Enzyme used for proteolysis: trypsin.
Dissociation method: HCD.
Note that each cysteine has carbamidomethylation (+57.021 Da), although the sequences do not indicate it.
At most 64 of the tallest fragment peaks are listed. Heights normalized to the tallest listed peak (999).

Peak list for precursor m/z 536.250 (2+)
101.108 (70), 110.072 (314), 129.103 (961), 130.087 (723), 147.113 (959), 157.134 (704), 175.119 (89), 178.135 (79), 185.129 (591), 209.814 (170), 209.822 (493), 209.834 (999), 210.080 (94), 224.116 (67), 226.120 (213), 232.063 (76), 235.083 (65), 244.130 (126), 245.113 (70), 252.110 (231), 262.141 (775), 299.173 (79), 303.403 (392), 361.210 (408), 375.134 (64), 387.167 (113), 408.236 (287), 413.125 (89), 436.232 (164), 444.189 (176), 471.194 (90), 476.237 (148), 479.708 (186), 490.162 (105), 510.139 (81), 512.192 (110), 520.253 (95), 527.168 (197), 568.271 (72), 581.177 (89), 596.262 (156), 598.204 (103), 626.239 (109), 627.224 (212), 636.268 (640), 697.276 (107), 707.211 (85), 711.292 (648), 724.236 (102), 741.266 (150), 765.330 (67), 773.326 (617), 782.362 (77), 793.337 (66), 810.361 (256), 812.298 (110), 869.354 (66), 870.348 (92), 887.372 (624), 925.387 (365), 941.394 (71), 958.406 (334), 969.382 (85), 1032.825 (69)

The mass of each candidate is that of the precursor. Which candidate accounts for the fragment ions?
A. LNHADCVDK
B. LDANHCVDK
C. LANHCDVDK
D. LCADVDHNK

Answer: C

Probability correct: 99%
Peak assignments: immonium K at 101.108, immonium H at 110.072, y(1)-H2O at 129.103, y(1)-NH3 at 130.087, y(1) at 147.113, a(2) at 157.134, b(2) at 185.129, internal NH-CO at 224.116, y(2)-H2O at 244.130, y(2)-NH3 at 245.113, internal NH at 252.110, y(2) at 262.141, b(3) at 299.173, y(3) at 361.210, internal CDV at 375.134, y(6)++ at 387.167, a(4) at 408.236, internal HCD at 413.125, b(4) at 436.232, y(7)++ at 444.189, y(8)-NH3++ at 471.194, y(4) at 476.237, y(8)++ at 479.708, internal CDVD at 490.162, internal HCDV at 512.192, internal NHCD at 527.168, a(5) at 568.271, b(5) at 596.262, y(5) at 636.268, b(6) at 711.292, y(6) at 773.326, a(7) at 782.362, b(7)-NH3 at 793.337, b(7) at 810.361, y(7)-H2O at 869.354, y(7)-NH3 at 870.348, y(7) at 887.372, b(8) at 925.387, y(8) at 958.406